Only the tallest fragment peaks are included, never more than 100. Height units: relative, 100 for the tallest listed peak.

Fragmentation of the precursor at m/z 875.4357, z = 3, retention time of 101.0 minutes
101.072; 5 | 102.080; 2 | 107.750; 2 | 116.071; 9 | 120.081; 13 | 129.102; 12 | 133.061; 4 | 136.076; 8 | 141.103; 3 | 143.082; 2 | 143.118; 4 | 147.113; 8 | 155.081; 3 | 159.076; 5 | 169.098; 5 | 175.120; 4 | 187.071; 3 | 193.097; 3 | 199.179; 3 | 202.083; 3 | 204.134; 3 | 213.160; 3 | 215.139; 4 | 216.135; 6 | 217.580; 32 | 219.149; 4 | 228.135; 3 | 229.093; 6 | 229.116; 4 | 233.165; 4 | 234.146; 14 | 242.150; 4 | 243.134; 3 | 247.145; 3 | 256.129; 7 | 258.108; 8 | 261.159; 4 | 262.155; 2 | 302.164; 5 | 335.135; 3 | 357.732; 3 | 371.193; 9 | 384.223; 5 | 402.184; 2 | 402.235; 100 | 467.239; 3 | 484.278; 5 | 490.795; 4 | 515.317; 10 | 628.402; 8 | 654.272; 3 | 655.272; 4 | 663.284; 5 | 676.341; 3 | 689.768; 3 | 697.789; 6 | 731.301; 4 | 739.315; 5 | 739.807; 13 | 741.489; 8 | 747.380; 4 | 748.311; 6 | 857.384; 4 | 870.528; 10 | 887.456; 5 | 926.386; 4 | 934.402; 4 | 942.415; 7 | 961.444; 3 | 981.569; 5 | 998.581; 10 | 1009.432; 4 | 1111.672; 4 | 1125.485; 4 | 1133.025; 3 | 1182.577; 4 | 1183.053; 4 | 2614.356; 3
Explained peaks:
147.113 y1 +K
234.146 y2 +S
402.235 y4 +PA
515.317 y5 +I
628.402 y6 +L
741.489 y7 +I
870.528 y8 +E
998.581 y9 +Q
1111.672 y10 +I
229.093 b2 +[+57.0215]-NG
1009.432 b9
663.284 b12^2+ +DSN
942.415 b17^2+
129.102 y1-18
216.135 y2-18
384.223 y4-18
981.569 y9-17
490.795 y9-18^2+
654.272 b12-18^2+
697.789 b13-18^2+
748.311 b14-18^2+
141.103 PA-28 internal
155.081 GP internal
159.076 AS internal
169.098 PA internal
202.083 SN internal
215.139 TI internal
229.116 DI internal
242.150 IQ internal
243.134 EI internal
256.129 PAS internal
258.108 QE internal
371.193 IQE internal
484.278 IQEI internal
101.072 imm(Q)
120.081 imm(F)
Suggested sequence: [+57.0215]-NGPGFHNDIDSNSTIQEILIPASK [60%] / NGPGFH[+57.0215]NDIDSNSTIQEILIPASK [5%]
The peaks do not settle the modification site.
Precursor neutral mass: 2623.285 Da

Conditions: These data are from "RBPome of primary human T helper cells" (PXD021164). Species of origin: Homo sapiens. Experimental condition: material: CD4+ T helper cells (TH0 culture); treatment: UV crosslinking; extract: oligo-dT RNA interactome capture eluate, RNase treated. Proteolytic enzyme: trypsin. Acquisition: HCD on Q Exactive HF.